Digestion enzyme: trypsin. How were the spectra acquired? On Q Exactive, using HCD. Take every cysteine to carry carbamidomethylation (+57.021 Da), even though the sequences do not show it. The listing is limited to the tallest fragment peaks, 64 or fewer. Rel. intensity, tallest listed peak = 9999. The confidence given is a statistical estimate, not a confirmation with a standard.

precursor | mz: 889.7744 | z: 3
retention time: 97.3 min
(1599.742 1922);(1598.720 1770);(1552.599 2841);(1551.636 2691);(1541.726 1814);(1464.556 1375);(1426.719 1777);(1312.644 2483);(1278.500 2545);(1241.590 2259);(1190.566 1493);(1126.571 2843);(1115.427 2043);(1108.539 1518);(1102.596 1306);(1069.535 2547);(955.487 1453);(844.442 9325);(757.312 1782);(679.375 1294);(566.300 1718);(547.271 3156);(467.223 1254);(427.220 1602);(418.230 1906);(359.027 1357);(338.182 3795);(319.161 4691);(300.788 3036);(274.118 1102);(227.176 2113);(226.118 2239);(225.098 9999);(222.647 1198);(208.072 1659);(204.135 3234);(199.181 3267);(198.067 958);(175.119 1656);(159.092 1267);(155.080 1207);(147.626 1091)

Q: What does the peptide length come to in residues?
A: 25 residues in total.

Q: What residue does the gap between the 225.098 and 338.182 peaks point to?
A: A difference of 113.084 is observed; it matches leucine or isoleucine (L/I), residue mass 113.084.

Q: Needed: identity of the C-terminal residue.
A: K (lysine).

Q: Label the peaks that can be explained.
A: internal GP at 155.080, y2 at 204.135, b2 at 225.098, internal PQ at 226.118, y3 at 319.161, b3 at 338.182, y4 at 418.230, internal PTVE at 427.220, b4 at 467.223, y5 at 547.271, b5 at 566.300, b6 at 679.375, y8 at 844.442, y9-NH3 at 955.487, y10 at 1069.535, y11 at 1126.571, y12 at 1241.590, y13 at 1312.644, b13 at 1426.719, b14 at 1541.726

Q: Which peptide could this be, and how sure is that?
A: SHIEVIHGYATFADGPQPTVEVN(+0.98)GK
Confidence in the match: 99%
Alternative assignments: n/a

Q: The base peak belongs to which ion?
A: The peak at m/z 225.098 is assigned to b2, which represents the first 2 residues (SH), charge 1+.

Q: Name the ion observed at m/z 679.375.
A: Ion: b6. m/z: 679.375. Corresponds to the first 6 residues (SHIEVI), charge 1+.

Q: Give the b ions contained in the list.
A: b2, b3, b4, b5, b6, b13 and b14.